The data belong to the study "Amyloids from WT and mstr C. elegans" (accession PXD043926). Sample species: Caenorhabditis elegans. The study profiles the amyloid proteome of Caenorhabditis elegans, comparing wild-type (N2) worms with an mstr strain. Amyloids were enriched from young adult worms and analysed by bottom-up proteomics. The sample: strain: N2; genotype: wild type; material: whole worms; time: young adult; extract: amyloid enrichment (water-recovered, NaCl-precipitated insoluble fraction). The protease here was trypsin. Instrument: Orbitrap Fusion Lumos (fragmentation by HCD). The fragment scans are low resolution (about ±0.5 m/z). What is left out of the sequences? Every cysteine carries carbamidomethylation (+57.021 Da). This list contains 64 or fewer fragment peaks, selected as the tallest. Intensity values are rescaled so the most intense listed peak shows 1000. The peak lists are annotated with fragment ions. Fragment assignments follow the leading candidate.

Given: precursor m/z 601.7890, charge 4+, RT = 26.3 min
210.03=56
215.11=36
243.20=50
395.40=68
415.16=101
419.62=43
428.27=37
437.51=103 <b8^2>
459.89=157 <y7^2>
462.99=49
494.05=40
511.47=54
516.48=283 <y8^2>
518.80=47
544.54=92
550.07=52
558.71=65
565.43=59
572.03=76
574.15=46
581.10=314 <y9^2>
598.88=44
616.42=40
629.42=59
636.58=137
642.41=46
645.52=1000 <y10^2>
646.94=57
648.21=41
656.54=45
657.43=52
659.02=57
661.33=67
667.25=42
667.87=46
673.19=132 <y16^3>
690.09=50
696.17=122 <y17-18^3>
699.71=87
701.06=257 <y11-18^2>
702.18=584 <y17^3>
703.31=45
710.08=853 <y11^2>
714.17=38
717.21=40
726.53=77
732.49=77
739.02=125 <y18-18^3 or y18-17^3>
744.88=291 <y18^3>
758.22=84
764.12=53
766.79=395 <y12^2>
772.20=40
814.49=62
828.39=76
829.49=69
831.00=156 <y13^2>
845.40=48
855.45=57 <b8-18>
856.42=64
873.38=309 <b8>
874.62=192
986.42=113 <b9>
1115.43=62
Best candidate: DGQSRISELEEELENERQSR [high]
PTMs: none
Chemical formula: C95H158N32O41
Monoisotopic mass: 2403.1262 Da
Intensity explained: 65%
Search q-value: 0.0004
From protein: Myosin-4 (unc-54, P02566)
Order taken from the database: D1-G2, R5-S7, E14-R20